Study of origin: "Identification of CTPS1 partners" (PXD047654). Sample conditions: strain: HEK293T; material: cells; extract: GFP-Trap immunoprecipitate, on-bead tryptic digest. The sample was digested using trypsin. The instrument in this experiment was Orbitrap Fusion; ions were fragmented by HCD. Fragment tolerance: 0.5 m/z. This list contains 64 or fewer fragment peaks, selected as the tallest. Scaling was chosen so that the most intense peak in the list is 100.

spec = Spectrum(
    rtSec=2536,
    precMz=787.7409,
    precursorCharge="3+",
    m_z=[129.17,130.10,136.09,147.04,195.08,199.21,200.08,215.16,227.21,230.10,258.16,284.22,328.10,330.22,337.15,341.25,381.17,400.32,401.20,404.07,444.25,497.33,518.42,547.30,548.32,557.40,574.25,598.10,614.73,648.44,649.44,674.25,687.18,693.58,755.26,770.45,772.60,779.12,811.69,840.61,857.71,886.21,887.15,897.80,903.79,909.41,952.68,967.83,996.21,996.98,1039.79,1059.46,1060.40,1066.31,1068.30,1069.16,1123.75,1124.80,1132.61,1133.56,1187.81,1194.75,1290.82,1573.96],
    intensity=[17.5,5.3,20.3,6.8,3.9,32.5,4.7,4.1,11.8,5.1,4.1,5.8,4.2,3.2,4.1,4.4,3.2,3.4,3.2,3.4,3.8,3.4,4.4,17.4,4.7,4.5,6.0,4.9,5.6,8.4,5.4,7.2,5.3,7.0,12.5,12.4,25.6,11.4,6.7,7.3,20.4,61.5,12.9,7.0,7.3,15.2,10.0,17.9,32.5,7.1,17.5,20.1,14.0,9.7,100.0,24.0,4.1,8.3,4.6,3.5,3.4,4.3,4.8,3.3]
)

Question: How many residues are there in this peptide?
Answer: Its length is 25 residues.

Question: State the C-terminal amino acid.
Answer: Lysine [K].

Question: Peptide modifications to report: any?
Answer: No modification to report.

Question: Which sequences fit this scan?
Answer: LLGSGYGGLTGGSSRGPPVTPSSEK (very strong)

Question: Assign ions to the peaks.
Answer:
m/z 129.17: y1-H2O
m/z 136.09: imm. Y
m/z 147.04: y1
m/z 199.21: a2
m/z 227.21: b2
m/z 258.16: y2-H2O
m/z 284.22: b3
m/z 400.32: a5
m/z 547.30: y5
m/z 548.32: y5+i
m/z 648.44: y6 or b7
m/z 772.60: y16^2
m/z 857.71: y18^2 or b19^2
m/z 886.21: y19^2
m/z 967.83: y20^2
m/z 996.21: y21^2
m/z 1039.79: y22^2
m/z 1059.46: y23-H2O^2 or y23-NH3^2
m/z 1068.30: y23^2
m/z 1124.80: y24^2